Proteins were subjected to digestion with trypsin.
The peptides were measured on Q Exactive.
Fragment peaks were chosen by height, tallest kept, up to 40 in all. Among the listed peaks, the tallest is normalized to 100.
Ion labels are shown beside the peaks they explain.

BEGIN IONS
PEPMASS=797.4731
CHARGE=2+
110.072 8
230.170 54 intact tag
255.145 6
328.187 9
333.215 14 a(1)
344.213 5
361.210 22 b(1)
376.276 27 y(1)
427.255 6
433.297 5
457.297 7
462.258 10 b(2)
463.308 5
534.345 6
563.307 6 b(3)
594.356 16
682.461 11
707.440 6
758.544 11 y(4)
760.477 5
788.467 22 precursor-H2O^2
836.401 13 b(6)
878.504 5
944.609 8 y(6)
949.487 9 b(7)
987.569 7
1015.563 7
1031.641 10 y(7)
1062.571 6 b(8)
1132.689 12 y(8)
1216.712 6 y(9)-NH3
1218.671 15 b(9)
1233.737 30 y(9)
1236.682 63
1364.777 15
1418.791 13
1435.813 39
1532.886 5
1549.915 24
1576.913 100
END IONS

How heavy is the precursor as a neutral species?
1592.932 Da, obtained as 2 × (m/z − 1.00728).

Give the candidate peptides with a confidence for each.
[+229.1629]-MTTSGEIIRK[+229.1629]
Confidence in the match: 0.99

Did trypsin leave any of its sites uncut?
Yes, 1; the enzyme did not cut after R9.

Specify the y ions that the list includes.
y1, y4, y6, y7, y8 and y9.